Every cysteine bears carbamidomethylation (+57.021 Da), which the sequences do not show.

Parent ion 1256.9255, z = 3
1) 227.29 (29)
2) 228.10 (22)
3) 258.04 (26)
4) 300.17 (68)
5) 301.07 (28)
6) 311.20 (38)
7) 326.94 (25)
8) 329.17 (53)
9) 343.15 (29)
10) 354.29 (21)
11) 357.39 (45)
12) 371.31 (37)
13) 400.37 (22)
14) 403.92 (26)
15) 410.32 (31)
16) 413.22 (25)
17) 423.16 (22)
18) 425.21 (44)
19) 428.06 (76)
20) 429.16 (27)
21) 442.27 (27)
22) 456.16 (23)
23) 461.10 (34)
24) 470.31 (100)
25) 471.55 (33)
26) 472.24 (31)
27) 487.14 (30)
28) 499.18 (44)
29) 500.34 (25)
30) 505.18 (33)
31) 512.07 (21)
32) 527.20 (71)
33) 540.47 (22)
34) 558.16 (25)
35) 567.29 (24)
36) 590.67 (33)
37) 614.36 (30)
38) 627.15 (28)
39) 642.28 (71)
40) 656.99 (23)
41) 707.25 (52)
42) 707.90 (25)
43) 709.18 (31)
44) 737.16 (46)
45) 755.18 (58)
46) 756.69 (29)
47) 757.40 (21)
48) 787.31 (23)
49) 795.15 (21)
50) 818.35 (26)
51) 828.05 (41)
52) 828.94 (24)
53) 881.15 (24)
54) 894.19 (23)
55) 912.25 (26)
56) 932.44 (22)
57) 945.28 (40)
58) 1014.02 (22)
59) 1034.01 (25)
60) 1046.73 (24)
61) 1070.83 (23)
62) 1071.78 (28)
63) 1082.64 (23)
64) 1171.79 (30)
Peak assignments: 403.92 y(3)+ +NDR; 461.10 y(4)+ +G; 737.16 y(6)+ +M(+15.99)E; 945.28 y(8)+ +HA; 828.05 y(15)++; 1070.83 y(20)++; 1171.79 y(22)++ +MA; 300.17 b(3)+ +AVE; 371.31 b(4)+ +A; 428.06 b(5)+ +G; 527.20 b(6)+ +V; 642.28 b(7)+ +D; 755.18 b(8)+ +I; 1082.64 b(11)+ +IDV; 343.15 a(4)+; 429.16 b(5)+ 13C
Matches:
- AVEAGVDIIDVAVSSMAGLTSQPSASGFYHAM(+15.99)EGNDR (high)
PTMs: oxidation on M32
Precursor mass error: +3.7 ppm
Source protein: Pyruvate carboxylase (pyc, Q9KWU4)
Location: 756-792
Neutral mass: 3767.755 Da

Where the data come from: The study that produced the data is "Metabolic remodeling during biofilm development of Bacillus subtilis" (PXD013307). In terms of species, the sample is from Bacillus subtilis subsp. subtilis NCIB 3610 = ATCC 6051 = DSM 10. The sample: strain: NCIB 3610; material: pellicle biofilm cells; time: 32 h. Protease used: trypsin. Note that fragmentation was by HCD. Fragment masses are of low resolution, good to about 0.5 m/z.